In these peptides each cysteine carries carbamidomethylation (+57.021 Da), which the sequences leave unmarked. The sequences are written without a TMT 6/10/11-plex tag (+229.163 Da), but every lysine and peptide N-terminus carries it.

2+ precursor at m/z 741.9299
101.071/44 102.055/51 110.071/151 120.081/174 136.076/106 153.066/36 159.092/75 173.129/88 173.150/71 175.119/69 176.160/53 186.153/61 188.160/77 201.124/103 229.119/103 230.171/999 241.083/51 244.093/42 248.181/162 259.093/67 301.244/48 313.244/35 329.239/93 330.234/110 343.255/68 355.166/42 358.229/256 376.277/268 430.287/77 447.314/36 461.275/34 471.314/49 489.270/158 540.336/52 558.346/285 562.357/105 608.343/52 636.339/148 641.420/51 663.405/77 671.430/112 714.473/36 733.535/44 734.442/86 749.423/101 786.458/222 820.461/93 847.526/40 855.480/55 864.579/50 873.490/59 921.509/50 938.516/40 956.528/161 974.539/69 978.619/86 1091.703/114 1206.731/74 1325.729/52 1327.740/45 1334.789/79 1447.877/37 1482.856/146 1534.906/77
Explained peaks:
  376.28 y1
  562.36 y2
  663.41 y3
  734.44 y4
  847.53 y5
  358.23 b1
  489.27 b2
  636.34 b3
  749.42 b4
  820.46 b5
  921.51 b6
  330.23 a1
  461.28 a2
  608.34 a3
  1482.86 precursor
  101.07 Q immonium
  120.08 F immonium
  159.09 W immonium
  230.17 tag ion
Best candidate: QMFLATWK
Confidence in the match: 0.99
PTMs: only the fixed ones | Monoisotopic mass: 1481.8470 Da | Mass error: -1.2 ppm | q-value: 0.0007 | Species: Homo sapiens | Measured neutral mass: 1481.845 Da | Residues the ladder does not order: none

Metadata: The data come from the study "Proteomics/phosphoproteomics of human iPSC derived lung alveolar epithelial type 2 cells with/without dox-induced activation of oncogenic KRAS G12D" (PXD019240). Derived from Homo sapiens. Experimental condition: strain: iPSC line with NKX2-1 GFP and SFTPC tdTomato reporters; material: iPSC-derived alveolar epithelial type 2 cells; genotype: doxycycline-inducible KRAS G12D in AAVS1; extract: whole proteome; tmt mix: doxycycline vs vehicle. Digested with trypsin. MS/MS acquired on Q Exactive HF-X. The peak lists were processed by MaxQuant, which moves fragments of known charge to their 1+ m/z.